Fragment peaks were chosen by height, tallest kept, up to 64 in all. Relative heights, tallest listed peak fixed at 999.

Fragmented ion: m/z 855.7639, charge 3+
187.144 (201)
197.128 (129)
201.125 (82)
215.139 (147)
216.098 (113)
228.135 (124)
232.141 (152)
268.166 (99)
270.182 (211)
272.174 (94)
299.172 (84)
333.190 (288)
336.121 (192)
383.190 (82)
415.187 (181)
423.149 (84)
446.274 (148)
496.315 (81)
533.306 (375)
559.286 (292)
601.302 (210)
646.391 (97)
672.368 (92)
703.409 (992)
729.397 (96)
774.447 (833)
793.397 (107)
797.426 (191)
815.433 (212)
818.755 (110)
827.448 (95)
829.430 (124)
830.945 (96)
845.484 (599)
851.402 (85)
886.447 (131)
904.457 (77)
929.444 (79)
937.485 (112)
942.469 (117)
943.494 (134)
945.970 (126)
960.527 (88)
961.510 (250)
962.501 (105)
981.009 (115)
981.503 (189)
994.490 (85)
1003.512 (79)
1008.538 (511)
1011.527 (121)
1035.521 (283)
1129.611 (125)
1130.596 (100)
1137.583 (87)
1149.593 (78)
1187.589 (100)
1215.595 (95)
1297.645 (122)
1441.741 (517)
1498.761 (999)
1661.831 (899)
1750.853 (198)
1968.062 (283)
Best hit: TLPAITAM[+15.9949]PVGEAC[+57.0215]EYAAGLSLTGR (secure, 99%)
Formula: C110H181N29O37S2; Precursor error: +3.3 ppm; Bond coverage: 13 of 24; Organism: Pseudomonas aeruginosa; Neutral mass: 2564.270 Da
Explained peaks: a2 187.144; b2-H2O 197.128; internal LS 201.125; b2 215.139; y2 232.141; y3 333.190; internal PVGE 383.190; y4 446.274; b5 496.315; y5 533.306; internal PAITAM[+15.9949] 601.302; y6 646.391; y7 703.409; y8 774.447; b8-H2O 797.426; b8 815.433; y9 845.484; y10 1008.538; y11 1137.583; y17 1750.853

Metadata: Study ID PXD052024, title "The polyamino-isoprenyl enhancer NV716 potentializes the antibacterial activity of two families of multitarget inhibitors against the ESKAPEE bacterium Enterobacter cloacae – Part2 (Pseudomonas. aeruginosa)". The specimen is from Pseudomonas aeruginosa BWHPSA046. The sample: strain: PAO1; material: total cell lysate; extract: streptavidin enrichment of desthiobiotin-clicked proteins. Protease for the digest: trypsin. Mass spectrometer: Q Exactive Plus. Peaks come from MaxQuant's processed lists, in which most multiply charged fragments are given as 1+.